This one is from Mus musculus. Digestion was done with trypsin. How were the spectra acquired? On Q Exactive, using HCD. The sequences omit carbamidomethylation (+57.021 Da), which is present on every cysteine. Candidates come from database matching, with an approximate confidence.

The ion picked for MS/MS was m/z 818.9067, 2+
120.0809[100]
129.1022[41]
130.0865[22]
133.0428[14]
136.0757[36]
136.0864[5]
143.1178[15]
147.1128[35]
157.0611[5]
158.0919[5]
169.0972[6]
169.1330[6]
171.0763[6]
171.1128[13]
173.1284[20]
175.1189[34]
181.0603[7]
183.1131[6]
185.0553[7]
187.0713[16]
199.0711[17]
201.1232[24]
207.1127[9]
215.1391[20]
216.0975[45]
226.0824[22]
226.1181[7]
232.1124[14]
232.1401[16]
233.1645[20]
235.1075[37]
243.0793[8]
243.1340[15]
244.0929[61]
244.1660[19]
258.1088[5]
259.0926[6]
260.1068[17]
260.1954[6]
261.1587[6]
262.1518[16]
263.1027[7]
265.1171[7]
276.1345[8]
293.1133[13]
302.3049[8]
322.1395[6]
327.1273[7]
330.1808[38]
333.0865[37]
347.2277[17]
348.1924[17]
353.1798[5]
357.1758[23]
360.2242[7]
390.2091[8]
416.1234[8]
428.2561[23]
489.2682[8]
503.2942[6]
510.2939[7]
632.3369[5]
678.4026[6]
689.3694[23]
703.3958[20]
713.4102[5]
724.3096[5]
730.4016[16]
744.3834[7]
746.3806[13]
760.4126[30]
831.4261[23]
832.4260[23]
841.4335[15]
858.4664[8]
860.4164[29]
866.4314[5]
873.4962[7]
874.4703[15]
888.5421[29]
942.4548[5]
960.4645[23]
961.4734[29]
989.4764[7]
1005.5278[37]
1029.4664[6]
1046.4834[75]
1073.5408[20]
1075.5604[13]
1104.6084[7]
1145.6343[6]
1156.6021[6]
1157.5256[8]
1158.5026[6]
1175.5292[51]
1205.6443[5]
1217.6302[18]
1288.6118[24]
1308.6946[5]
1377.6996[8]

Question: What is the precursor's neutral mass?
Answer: Take the m/z, subtract 1.00728, multiply what remains by 2, and you get 1635.799 Da.

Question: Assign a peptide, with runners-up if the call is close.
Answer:
1. VCGDTVFQLQENVK - secure

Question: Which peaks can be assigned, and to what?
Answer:
| m/z | ion |
|---|---|
| 120.0809 | Imm-F |
| 129.1022 | y1-18 |
| 130.0865 | y1-17 |
| 133.0428 | Imm-C(cam) |
| 147.1128 | y1 |
| 232.1124 | a2 |
| 260.1068 | b2 |
| 360.2242 | y3 |
| 489.2682 | y4 |
| 730.4016 | y6 |
| 841.4335 | y7-17 |
| 858.4664 | y7 |
| 1005.5278 | y8 |
| 1104.6084 | y9 |
| 1205.6443 | y10 |
| 1377.6996 | y12 |
Probable second peptide in the scan: ISFLEGENNELQSR, charge 2, m/z 818.40; its peaks: y1 175.1189, b2 201.1232, y2 262.1518, b3 348.1924, y3 390.2091, y4 503.2942, y5 632.3369, y6 746.3806, y7 860.4164, y9 1046.4834, y10 1175.5292, y11 1288.6118